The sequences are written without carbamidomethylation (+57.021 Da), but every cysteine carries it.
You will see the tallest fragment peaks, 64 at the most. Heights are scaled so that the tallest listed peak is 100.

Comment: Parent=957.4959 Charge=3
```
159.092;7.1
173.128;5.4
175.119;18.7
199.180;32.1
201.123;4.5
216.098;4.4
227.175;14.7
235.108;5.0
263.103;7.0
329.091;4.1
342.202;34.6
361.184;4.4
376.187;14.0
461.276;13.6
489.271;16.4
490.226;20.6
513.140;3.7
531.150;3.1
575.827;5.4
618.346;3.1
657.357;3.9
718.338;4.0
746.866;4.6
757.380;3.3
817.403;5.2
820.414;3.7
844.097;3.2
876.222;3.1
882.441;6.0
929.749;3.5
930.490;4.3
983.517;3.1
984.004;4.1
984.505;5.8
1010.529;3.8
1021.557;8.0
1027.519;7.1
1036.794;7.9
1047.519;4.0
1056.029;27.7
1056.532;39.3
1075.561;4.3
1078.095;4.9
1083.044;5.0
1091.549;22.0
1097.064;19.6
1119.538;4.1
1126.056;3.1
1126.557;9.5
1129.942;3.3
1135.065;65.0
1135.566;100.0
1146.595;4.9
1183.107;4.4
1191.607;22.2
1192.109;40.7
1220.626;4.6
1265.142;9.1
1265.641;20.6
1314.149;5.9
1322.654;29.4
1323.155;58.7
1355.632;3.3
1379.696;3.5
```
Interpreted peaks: 175.119 [y1 +R], 361.184 [y3 +AD], 490.226 [y4 +E], 718.338 [y6 +LD], 817.403 [y7 +V], 930.490 [y8 +L], 984.004 [y16(2+)], 1027.519 [y17(2+) +S], 1056.029 [y18(2+) +G], 1091.549 [y19(2+) +A], 1135.065 [y20(2+) +S], 1191.607 [y21(2+) +L], 1265.142 [y22(2+) +F], 1322.654 [y23(2+) +D], 227.175 [b2 +LI], 342.202 [b3 +D], 489.271 [b4 +F], 746.866 [y12-H2O(2+)], 1047.519 [y18-NH3(2+)], 1083.044 [y19-NH3(2+)], 1126.056 [y20-H2O(2+)], 1126.557 [y20-NH3(2+)], 1314.149 [y23-NH3(2+)], 199.180 [a2], 461.276 [a4], 173.128 [int LS-CO], 201.123 [int LS], 216.098 [int TN], 235.108 [int DF-CO], 263.103 [int DF], 376.187 [int IDF], 984.505 [y16(2+) isotope], 1056.532 [y18(2+) isotope], 1135.566 [y20(2+) isotope], 1192.109 [y21(2+) isotope], 1265.641 [y22(2+) isotope], 1323.155 [y23(2+) isotope]
Rank 1: LIDFLSAGSTNLKRCTYLVLDEADR [high]
Modifications: only the fixed ones
Theoretical neutral mass: 2869.4644 Da
Error: +0.5 ppm
Explained intensity: 84%
Bond coverage: 14 of 24
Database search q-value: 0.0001
Observed mass: 2869.466 Da
Stretches of unproven order: T10-Y17, L20-D21, A23-D24

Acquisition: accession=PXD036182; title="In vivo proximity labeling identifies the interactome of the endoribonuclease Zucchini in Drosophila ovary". The biological material was derived from Drosophila melanogaster. Recorded for this sample: material: ovary; genotype: transgenic Zucchini-TurboID; treatment: bait: Zucchini-TurboID; extract: streptavidin-enriched biotinylated peptides. For digestion, trypsin was used. The spectra come from Orbitrap Eclipse, and fragmentation was by HCD.